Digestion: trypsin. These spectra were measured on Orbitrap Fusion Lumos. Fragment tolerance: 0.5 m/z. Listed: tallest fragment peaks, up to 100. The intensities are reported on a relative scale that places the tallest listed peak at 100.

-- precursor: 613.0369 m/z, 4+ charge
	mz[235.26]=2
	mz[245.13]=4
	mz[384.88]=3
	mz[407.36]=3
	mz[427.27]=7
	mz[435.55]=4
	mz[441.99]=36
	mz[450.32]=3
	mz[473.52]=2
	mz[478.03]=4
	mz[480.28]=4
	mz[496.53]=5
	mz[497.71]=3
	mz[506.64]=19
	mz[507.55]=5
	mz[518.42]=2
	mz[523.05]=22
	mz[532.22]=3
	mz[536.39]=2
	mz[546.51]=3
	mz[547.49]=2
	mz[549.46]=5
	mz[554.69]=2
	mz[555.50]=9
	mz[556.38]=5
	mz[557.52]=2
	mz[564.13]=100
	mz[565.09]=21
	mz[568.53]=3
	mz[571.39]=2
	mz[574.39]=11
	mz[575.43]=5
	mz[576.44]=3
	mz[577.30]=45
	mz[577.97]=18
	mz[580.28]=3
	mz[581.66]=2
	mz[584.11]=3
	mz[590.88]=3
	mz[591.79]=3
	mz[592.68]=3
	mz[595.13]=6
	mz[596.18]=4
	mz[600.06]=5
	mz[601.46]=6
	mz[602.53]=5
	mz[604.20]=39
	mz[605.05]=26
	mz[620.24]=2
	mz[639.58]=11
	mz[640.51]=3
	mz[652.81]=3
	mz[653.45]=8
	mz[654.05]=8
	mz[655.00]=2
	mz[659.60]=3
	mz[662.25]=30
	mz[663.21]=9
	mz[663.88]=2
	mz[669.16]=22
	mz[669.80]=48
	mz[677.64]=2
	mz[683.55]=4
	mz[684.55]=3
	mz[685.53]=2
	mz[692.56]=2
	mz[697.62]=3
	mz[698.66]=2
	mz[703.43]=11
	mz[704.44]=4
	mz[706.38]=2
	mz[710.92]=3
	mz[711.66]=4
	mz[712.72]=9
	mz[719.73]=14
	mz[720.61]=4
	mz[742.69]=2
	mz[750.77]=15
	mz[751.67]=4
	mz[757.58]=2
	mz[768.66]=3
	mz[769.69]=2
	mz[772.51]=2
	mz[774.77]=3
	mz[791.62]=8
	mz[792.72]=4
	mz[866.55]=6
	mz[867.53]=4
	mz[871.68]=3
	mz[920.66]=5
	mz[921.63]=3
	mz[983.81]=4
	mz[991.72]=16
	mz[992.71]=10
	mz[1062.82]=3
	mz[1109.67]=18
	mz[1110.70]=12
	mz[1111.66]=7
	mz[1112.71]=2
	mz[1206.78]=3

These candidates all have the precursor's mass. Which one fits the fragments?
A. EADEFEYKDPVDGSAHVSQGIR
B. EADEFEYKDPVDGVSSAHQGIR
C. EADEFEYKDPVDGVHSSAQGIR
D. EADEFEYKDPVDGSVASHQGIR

Candidate D.

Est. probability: 99%
Peak identities: 564.13 -> y(11)^2+ or b(9)^2+; 577.30 -> y(16)^3+; 441.99 -> y(13)^3+; 662.25 -> b(11)^2+ or y(13)^2+; 523.05 -> y(15)^3+; 669.16 -> y(18)^3+; 506.64 -> b(8)^2+ or y(10)^2+; 750.77 -> y(20)^3+; 719.73 -> b(12)^2+ or y(14)^2+